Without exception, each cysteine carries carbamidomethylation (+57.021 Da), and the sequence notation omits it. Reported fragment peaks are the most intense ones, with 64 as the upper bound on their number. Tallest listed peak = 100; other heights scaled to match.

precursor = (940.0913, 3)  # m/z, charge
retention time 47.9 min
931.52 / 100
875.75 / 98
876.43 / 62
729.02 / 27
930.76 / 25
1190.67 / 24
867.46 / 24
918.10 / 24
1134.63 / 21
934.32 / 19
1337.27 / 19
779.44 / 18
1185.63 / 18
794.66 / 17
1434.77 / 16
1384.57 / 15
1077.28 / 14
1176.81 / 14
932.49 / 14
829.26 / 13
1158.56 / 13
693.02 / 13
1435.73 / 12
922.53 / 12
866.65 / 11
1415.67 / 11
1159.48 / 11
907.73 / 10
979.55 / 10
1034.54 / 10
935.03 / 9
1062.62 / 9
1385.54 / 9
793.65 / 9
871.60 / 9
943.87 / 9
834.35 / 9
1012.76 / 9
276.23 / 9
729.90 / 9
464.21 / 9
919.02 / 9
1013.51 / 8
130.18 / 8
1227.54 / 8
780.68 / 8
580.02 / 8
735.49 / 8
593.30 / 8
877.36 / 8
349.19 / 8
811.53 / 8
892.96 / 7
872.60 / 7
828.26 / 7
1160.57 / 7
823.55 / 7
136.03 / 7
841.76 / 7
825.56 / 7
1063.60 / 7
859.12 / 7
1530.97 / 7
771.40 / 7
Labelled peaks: 276.23 y2 +EK, 932.49 y7, 1158.56 y9 +PE, 580.02 y9++, 1384.57 y11 +PE, 693.02 y11++, 779.44 b7, 876.43 b8 +P, 1062.62 b9 +W, 1190.67 b10 +Q, 1434.77 b12 +ED, 943.87 b16++, 1012.76 b17++ +D(+21.98), 1077.28 b18++ +E, 130.18 y1-NH3, 935.03 b16-H2O++, 934.32 prec-H2O+++, 136.03 imm(Y), 877.36 b8 isotope, 1063.60 b9 isotope, 1159.48 y9 isotope, 1385.54 y11 isotope, 1435.73 b12 isotope
Sequence: RPPEPTTPWQEDPEPEDENLYEK, carrying a sodium ion in place of a proton (+21.982 Da) at an undetermined site - 0.40

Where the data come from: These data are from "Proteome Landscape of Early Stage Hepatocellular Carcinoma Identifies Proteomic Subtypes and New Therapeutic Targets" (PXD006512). The sample comes from Homo sapiens. Proteins were cut into peptides with trypsin. Instrument used: Orbitrap Fusion. Fragmentation used: HCD. Fragment masses are of low resolution, good to about 0.5 m/z.